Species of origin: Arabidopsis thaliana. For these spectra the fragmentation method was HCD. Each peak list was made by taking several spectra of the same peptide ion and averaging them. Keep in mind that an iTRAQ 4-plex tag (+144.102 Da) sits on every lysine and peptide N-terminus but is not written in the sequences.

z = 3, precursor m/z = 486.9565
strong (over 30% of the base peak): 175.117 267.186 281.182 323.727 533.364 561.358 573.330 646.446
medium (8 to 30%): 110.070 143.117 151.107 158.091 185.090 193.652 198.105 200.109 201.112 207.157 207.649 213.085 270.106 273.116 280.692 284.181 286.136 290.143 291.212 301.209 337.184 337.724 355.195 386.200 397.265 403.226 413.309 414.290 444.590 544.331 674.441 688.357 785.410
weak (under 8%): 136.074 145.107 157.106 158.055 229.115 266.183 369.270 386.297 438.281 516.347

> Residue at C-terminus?
R = arginine.

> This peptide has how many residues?
The peptide is 11 residues long.

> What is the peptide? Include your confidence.
RIFLPDGLLDR
Reliability: high, 99%

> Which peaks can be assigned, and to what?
[(145.107, "intact tag"), (151.107, "b1^2+"), (157.106, "y1-H2O"), (158.091, "y1-NH3"), (175.117, "y1"), (185.090, "internal-PD-CO"), (207.649, "b2^2+"), (213.085, "internal-PD"), (229.115, "internal-LD"), (270.106, "internal-PDG"), (273.116, "y2-NH3"), (281.182, "b3^2+"), (286.136, "internal-DGL"), (290.143, "y2"), (301.209, "b1"), (337.724, "b4^2+"), (386.200, "y3-NH3"), (386.297, "a2"), (397.265, "b2-NH3"), (403.226, "y3"), (414.290, "b2"), (533.364, "a3"), (544.331, "b3-NH3"), (561.358, "b3"), (573.330, "y5"), (646.446, "a4"), (674.441, "b4"), (688.357, "y6"), (785.410, "y7")]

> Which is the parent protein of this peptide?
Chlorophyll a-b binding protein CP26, chloroplastic (LHCB5, Q9XF89), residues 68 to 78.

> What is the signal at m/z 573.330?
m/z 573.330 = y5; the last 5 residues (GLLDR), charge 1+.

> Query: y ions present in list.
y1, y2, y3, y5, y6 and y7.

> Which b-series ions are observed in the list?
b1, b2, b3 and b4.